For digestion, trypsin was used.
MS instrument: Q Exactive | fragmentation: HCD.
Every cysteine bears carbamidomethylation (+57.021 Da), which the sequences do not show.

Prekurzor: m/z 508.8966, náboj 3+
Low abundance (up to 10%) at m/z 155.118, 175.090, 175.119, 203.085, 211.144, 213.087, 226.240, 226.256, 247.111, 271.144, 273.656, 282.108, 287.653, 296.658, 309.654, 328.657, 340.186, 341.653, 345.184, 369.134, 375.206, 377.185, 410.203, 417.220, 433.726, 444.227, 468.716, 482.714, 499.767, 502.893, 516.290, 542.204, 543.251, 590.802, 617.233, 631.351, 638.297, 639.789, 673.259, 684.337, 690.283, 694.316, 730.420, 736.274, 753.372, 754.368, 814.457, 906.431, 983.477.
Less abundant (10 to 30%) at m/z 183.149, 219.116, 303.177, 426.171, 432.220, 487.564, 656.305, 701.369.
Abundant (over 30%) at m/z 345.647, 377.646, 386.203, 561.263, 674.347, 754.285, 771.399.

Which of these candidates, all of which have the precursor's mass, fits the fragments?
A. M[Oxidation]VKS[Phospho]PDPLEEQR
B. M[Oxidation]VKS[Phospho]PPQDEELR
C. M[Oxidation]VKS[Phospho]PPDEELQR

A (M[Oxidation]VKS[Phospho]PDPLEEQR). Matching the b and y ions to the spectrum gives 16 for A, 6 for B and 9 for C.

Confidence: 99%
Peak identities: {"y1": 175.119, "internal PL-CO": 183.149, "internal PL": 211.144, "internal PD": 213.087, "a2": 219.116, "b2": 247.111, "b5-H3PO4 2+": 271.144, "y2": 303.177, "b6-H3PO4 2+": 328.657, "internal PLE": 340.186, "b6-NH3 2+": 369.134, "b3": 375.206, "b7-H3PO4 2+": 377.185, "b6 2+": 377.646, "y6 2+": 386.203, "b7 2+": 426.171, "y3": 432.220, "b8-H3PO4 2+": 433.726, "b4-H3PO4": 444.227, "b8 2+": 482.714, "precursor-CH4SO 3+": 487.564, "precursor-H2O 3+": 502.893, "b4": 542.204, "y4-H2O": 543.251, "y4": 561.263, "y10-H3PO4 2+": 590.802, "y10 2+": 639.789, "b6-H3PO4": 656.305, "y5": 674.347, "b6-CH4SO": 690.283, "b6-H2O": 736.274, "b6": 754.285, "y6-NH3": 754.368, "y6": 771.399, "y8": 983.477}